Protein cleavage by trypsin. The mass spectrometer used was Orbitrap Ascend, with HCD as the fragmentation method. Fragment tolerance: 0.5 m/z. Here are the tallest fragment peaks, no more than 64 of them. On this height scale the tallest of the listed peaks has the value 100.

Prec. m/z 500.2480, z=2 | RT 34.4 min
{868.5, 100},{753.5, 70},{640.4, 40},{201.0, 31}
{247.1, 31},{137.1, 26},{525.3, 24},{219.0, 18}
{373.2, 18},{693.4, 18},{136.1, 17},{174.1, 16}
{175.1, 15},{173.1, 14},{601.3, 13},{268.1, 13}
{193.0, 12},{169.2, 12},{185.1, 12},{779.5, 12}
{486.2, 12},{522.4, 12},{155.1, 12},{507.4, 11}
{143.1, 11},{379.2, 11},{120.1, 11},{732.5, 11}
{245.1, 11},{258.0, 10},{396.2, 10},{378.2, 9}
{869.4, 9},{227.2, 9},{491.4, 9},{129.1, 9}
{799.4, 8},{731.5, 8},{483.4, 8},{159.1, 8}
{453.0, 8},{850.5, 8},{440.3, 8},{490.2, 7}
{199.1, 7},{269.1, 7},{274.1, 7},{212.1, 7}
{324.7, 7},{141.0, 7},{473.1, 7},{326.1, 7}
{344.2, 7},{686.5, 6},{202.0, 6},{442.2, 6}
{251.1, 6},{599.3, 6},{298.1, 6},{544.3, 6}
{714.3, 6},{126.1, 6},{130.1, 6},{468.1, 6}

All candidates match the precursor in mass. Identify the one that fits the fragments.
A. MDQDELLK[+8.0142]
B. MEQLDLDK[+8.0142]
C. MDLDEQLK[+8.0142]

Option: C; peptide: MDLDEQLK[+8.0142].

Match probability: 99%
Labelled peaks: 868.5: y7 | 753.5: y6 | 640.4: y5 | 247.1: b2 | 137.1: y1-H2O | 525.3: y4 | 268.1: y2 | 155.1: y1 | 507.4: y4-H2O | 396.2: y3 | 378.2: y3-H2O | 869.4: y7+i | 491.4: precursor-H2O^2 | 850.5: y7-H2O | 714.3: b6-H2O